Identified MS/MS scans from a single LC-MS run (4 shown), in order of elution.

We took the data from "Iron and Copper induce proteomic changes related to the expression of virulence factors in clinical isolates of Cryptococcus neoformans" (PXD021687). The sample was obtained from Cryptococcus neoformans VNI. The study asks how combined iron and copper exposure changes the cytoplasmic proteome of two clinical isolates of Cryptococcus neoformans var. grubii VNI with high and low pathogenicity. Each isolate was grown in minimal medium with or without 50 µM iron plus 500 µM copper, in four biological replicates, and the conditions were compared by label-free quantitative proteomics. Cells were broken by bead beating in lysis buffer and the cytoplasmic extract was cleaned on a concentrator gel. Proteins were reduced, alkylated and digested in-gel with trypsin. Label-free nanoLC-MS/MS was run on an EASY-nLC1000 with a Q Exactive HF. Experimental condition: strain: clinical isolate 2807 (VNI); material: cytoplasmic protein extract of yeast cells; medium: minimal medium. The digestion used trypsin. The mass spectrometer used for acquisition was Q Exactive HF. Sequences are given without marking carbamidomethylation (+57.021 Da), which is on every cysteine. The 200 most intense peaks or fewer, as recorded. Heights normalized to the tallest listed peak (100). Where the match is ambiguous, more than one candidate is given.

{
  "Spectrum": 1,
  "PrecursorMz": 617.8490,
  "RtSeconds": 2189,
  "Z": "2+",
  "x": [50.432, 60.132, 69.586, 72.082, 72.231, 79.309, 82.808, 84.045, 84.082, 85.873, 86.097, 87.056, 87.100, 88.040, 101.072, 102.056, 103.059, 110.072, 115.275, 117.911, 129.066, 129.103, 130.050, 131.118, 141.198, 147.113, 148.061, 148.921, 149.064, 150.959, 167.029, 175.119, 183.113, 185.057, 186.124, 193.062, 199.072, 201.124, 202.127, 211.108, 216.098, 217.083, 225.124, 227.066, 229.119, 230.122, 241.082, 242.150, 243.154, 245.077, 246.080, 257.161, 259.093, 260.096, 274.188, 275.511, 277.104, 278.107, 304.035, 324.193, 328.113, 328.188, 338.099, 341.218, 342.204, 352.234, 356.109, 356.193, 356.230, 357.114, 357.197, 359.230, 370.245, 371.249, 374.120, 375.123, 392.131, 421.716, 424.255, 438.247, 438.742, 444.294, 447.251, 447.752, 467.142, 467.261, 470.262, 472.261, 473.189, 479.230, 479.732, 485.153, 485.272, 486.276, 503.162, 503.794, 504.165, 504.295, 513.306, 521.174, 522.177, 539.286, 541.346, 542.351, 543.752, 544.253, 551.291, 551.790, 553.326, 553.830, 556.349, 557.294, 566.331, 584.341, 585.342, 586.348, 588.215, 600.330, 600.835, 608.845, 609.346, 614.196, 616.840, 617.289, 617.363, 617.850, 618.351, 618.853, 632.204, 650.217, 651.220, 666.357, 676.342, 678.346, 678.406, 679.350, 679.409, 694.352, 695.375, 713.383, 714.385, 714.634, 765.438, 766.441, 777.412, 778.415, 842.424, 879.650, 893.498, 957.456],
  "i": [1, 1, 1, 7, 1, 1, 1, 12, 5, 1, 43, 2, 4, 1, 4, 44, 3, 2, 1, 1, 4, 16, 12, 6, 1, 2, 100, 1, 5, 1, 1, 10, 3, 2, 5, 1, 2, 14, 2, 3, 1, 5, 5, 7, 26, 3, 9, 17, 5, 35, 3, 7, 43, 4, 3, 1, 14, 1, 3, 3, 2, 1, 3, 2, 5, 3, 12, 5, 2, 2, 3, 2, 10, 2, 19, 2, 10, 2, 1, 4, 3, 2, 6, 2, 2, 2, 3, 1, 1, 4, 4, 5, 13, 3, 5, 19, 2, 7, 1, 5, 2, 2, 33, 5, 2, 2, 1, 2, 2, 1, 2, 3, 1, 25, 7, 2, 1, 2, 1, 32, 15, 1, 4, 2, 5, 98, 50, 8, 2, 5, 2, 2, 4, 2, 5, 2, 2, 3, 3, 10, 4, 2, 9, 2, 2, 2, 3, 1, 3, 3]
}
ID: EVIQSHPGLVR, probability 0.99
Peak identities:
175.119: y1+
274.188: y2+
444.294: y4+
541.346: y5+
678.406: y6+
765.438: y7+
893.498: y8+
447.251: y8++
503.794: y9++
553.326: y10++
229.119: b2+
342.204: b3+
470.262: b4+
557.294: b5+
694.352: b6+
257.161: y2-NH3+
370.245: y3-NH3+
438.247: y8-H2O++
438.742: y8-NH3++
211.108: b2-H2O+
324.193: b3-H2O+
539.286: b5-H2O+
676.342: b6-H2O+
102.056: a1+
201.124: a2+
666.357: a6+
608.845: prec-H2O++
617.850: prec++
341.218: int. VIQ
72.082: V immonium
84.045: E-H2O immonium
86.097: L/I immonium
101.072: Q immonium
110.072: H immonium
87.100: L/I immonium 13C
103.059: a1+ 13C
202.127: a2+ 13C
230.122: b2+ 13C
371.249: y3-NH3+ 13C
447.752: y8++ 13C
504.295: y9++ 13C
542.351: y5+ 13C
553.830: y10++ 13C
609.346: prec-H2O++ 13C
618.351: prec++ 13C
618.853: prec++ 13C2
679.409: y6+ 13C
766.441: y7+ 13C
Likely interfering peptide: AGKLDVEEDEE/2 at m/z 617.28, with b2+ 129.066, y1+ 148.061, y2+ 277.104, y3+ 392.131, b5+ 485.272, y4+ 521.174, b6+ 584.341, y5+ 650.217, b7+ 713.383, b8+ 842.424, b9+ 957.456

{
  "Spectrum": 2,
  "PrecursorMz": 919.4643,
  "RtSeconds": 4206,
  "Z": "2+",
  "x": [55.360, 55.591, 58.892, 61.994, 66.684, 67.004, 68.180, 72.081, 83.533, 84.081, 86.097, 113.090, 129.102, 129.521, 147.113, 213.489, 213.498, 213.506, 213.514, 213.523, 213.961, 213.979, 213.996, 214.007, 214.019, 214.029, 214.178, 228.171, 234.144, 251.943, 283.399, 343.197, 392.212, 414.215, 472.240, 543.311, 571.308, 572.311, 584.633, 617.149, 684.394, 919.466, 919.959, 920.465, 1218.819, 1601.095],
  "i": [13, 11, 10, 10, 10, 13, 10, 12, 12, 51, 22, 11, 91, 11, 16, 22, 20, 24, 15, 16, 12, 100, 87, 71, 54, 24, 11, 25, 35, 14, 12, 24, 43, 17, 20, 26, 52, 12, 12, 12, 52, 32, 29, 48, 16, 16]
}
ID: KVDEVISSLDTMQSASK, probability 0.99
Peak identities:
147.113: y1+
234.144: y2+
392.212: y4+
228.171: b2+
343.197: b3+
472.240: b4+
571.308: b5+
684.394: b6+
129.102: y1-H2O+
543.311: a5+
919.466: prec++
72.081: V immonium
84.081: K-NH3 immonium
86.097: L/I immonium
572.311: b5+ 13C

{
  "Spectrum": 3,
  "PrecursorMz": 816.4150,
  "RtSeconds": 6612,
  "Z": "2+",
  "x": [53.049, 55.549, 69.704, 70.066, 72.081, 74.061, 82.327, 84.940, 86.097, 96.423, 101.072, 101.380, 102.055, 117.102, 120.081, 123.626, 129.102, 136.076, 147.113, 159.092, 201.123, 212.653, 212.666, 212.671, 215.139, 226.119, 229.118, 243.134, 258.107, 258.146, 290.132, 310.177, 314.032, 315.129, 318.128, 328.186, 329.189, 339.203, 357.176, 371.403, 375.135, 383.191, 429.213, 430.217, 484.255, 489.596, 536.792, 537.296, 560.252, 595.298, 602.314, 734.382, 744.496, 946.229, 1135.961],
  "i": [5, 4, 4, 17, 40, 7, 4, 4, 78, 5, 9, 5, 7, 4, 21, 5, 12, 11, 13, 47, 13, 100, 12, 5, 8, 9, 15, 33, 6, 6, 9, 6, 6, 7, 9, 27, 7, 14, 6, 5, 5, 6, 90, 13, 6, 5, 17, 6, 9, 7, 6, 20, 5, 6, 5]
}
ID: LEWMPQIPNTFQK, probability 0.90
Peak identities:
147.113: y1+
734.382: y6+
536.792: y9++
602.314: y10++
243.134: b2+
429.213: b3+
560.252: b4+
129.102: y1-H2O+
258.146: y2-NH3+
215.139: a2+
226.119: int. PQ
290.132: int. WM-CO
318.128: int. WM
339.203: int. PQI
70.066: P immonium
74.061: T immonium
86.097: L/I immonium
101.072: Q immonium
102.055: E immonium
120.081: F immonium
159.092: W immonium
430.217: b3+ 13C
537.296: y9++ 13C

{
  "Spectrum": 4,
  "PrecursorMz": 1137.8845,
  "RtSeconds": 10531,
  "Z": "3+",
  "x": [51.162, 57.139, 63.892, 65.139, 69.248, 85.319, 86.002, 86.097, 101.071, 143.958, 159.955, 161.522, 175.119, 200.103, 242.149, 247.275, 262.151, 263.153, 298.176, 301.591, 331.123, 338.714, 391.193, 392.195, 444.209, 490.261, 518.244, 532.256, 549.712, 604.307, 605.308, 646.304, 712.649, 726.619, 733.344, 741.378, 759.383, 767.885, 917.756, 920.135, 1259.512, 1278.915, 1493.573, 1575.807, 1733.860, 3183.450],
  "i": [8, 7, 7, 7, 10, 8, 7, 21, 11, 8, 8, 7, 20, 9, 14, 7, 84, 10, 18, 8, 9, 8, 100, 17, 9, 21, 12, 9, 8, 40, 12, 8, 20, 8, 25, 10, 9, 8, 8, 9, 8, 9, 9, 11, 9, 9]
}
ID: TTISDQLSSTLNQLQAELEQSDLYENVESR, probability 0.90
Peak identities:
175.119: y1+
262.151: y2+
391.193: y3+
490.261: y4+
604.307: y5+
733.344: y6+
518.244: b5+
646.304: b6+
759.383: b7+
298.176: b3-H2O+
741.378: b7-H2O+
200.103: int. QA
242.149: int. QL
331.123: int. SDQ
444.209: int. ISDQ
86.097: L/I immonium
101.071: Q immonium
263.153: y2+ 13C
392.195: y3+ 13C
605.308: y5+ 13C